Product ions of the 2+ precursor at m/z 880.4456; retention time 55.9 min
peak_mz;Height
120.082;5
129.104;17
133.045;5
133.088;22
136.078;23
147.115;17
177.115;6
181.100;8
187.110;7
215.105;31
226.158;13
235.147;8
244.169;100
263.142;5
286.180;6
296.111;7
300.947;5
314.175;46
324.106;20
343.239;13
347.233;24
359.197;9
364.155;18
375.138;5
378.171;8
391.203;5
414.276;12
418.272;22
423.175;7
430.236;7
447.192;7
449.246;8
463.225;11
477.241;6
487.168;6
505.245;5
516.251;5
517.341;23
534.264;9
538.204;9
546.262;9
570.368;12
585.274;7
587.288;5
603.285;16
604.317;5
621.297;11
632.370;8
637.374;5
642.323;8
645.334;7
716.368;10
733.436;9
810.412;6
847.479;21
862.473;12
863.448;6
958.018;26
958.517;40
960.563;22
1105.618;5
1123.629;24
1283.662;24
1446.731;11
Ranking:
1. VDVYC(+57.02)YLNYGVAVPK 90%
PTMs: carbamidomethylation on C5
Formula: C82H122N18O23S
Monoisotopic mass: 1758.8651 Da
Error: +6.6 ppm
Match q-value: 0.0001
Neutral mass: 1758.877 Da
Residues whose order the peaks leave open: V1-D2, G10-V11
Assigned peaks: 129.104 -> y1-H2O+; 133.045 -> Imm-C(cam); 136.078 -> Imm-Y; 147.115 -> y1+; 187.110 -> a2+; 215.105 -> b2+; 226.158 -> y2-H2O+; 235.147 -> internal-VY-CO; 244.169 -> y2+; 263.142 -> internal-VY; 286.180 -> a3+; 296.111 -> internal-YC(+57.02)-CO; 314.175 -> b3+; 324.106 -> internal-YC(+57.02); 343.239 -> y3+; 378.171 -> internal-DVY; 391.203 -> internal-YLN; 414.276 -> y4+; 423.175 -> internal-VYC(+57.02); 449.246 -> a4+; 477.241 -> b4+; 487.168 -> internal-YC(+57.02)Y; 538.204 -> internal-DVYC(+57.02); 570.368 -> y6+; 733.436 -> y7+; 847.479 -> y8+; 960.563 -> y9+; 1123.629 -> y10+; 1283.662 -> y11+; 1446.731 -> y12+

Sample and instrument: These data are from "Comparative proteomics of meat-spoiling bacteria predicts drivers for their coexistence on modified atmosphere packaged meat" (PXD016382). Recorded for this sample: material: bacterial cells; medium: meat simulation medium; time: exponential growth phase. Proteins were cut into peptides with trypsin. The spectra come from Q Exactive HF-X, and fragmentation was by HCD.